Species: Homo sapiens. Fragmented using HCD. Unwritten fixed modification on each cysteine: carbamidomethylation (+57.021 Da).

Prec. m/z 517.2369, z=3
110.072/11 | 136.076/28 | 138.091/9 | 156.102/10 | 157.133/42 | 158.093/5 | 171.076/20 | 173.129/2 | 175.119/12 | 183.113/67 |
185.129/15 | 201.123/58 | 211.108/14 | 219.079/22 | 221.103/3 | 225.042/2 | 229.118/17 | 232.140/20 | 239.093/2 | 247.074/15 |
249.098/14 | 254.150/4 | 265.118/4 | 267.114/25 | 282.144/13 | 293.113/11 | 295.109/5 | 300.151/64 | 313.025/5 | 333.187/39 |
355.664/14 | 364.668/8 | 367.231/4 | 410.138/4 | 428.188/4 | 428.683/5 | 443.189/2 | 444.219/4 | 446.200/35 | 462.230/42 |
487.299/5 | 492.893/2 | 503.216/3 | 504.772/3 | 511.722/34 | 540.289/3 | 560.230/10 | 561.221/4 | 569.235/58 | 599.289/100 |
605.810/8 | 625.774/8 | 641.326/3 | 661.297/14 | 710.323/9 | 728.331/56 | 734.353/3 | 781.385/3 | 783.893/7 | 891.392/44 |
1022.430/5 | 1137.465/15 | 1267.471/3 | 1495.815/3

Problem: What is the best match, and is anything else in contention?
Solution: EVALDMYEHETGR [99%]

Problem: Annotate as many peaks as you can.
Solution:
y1: 175.119
y2: 232.140
y3: 333.187
y4: 462.230
y5: 599.289
y6: 728.331
y6 2+: 364.668
y7: 891.392
y7 2+: 446.200
y8: 1022.430
y8 2+: 511.722
y9: 1137.465
y9 2+: 569.235
y10 2+: 625.774
y11 2+: 661.297
b2: 229.118
b3: 300.151
y1-NH3: 158.093
y4-H2O: 444.219
y6-H2O: 710.323
y6-H2O 2+: 355.664
y9-H2O 2+: 560.230
b2-H2O: 211.108
b3-H2O: 282.144
a2: 201.123
int AL-CO: 157.133
int AL: 185.129
int DM-CO: 219.079
int DM: 247.074
int YE-CO: 265.118
int MY-CO: 267.114
int YE: 293.113
int MY: 295.109
int DMY: 410.138
Imm-H: 110.072
Imm-Y: 136.076

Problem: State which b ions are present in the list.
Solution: b2 and b3.

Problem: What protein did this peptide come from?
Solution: Deoxyhypusine hydroxylase (DOHH, Q9BU89), residues 274 to 286.